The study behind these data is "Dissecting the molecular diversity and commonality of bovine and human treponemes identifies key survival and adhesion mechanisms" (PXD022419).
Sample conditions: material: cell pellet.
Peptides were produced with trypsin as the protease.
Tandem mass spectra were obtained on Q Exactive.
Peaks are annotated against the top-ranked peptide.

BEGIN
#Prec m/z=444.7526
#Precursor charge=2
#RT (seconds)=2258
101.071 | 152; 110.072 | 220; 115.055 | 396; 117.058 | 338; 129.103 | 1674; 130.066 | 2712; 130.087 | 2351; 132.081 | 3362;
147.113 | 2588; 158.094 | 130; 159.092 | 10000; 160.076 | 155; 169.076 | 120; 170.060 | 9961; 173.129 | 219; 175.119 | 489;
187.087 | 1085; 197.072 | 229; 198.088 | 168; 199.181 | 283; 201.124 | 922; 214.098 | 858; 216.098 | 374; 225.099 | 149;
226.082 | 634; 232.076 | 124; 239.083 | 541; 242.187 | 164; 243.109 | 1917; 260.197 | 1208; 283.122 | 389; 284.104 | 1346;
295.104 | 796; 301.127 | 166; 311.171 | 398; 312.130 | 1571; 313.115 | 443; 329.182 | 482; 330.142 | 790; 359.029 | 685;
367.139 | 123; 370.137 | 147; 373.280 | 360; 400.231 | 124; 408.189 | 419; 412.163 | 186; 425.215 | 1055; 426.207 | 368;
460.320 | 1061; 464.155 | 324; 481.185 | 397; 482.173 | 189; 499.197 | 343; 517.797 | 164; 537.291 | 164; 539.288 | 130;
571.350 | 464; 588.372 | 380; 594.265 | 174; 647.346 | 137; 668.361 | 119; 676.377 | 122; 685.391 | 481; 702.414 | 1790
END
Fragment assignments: 101.071 [immonium Q] | 129.103 [y(1)-H2O] | 130.087 [y(1)-NH3] | 147.113 [y(1)] | 159.092 [immonium W] | 242.187 [y(2)-H2O] | 260.197 [y(2)] | 283.122 [b(2)-H2O] | 284.104 [b(2)-NH3] | 301.127 [b(2)] | 311.171 [internal QSL-H2O] | 312.130 [internal NQS-H2O] | 329.182 [internal QSL] | 330.142 [internal NQS] | 373.280 [y(3)] | 412.163 [b(3)-NH3] | 499.197 [b(4)-NH3] | 571.350 [y(5)-NH3] | 588.372 [y(5)] | 685.391 [y(6)-NH3] | 702.414 [y(6)]
Leading candidate: WNQSLIK, firm, 99%
Modifications: none; Precursor error: +4.7 ppm; Cleavages seen: 5 of 6; Protein: Lipoprotein (FUT82_06000, A0A0B7GR82); Observed mass: 887.491 Da; Order taken from the database: Q3-S4